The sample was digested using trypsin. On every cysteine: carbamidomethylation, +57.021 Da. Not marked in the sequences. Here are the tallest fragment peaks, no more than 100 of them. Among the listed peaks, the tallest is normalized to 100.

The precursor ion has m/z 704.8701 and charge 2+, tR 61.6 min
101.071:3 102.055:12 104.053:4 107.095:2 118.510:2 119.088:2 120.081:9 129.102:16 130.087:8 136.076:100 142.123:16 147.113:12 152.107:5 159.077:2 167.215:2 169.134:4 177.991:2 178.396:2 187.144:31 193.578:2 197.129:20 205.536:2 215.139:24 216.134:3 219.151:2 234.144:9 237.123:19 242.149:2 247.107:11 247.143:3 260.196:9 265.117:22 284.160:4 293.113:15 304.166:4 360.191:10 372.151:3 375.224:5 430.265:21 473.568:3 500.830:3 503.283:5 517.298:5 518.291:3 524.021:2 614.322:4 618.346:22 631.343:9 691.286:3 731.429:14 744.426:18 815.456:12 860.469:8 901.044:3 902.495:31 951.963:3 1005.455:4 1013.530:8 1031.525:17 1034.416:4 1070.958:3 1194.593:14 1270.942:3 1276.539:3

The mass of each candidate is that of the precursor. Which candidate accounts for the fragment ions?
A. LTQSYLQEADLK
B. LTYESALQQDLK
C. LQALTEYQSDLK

LTYESALQQDLK, choice B.

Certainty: 0.99
Ions assigned: y1 147.113, y2 260.196, y3 375.224, y4 503.283, y5 631.343, y6 744.426, y7 815.456, y8 902.495, y10 1194.593, b2 215.139, y1-H2O 129.102, y1-NH3 130.087, y9-H2O 1013.530, b2-H2O 197.129, b3-H2O 360.191, a2 187.144, int. SA 159.077, int. TY-CO 237.123, int. LQ 242.149, int. TY-H2O 247.107, int. TY 265.117, int. YE 293.113, int. QQD 372.151, Q immonium 101.071, E immonium 102.055, Y immonium 136.076